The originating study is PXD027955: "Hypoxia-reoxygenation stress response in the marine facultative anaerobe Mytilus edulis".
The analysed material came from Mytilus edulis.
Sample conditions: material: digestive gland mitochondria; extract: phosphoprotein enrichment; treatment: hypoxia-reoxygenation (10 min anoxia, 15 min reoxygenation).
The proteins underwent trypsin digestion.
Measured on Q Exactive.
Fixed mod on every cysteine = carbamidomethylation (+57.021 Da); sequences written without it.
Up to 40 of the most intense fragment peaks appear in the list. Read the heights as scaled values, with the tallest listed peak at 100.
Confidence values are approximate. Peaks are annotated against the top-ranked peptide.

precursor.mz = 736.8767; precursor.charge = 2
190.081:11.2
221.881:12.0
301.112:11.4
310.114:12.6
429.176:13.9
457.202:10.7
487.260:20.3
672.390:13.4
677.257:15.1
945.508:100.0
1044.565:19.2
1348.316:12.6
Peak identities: 301.112 (b3) | 429.176 (b4) | 487.260 (y4) | 945.508 (y9) | 1044.565 (y10)
Suggested sequence: DGQQVGATTKPTNR
Assignment confidence: 0.90
Lower-ranked matches: none close
PTMs: none
Chemical formula: C59H101N21O23
Precursor mass error: +0.6 ppm
Explained intensity: 65%
Bonds covered: 4 of 13
Residues whose order the peaks leave open: D1-Q3, G6-K10, P11-R14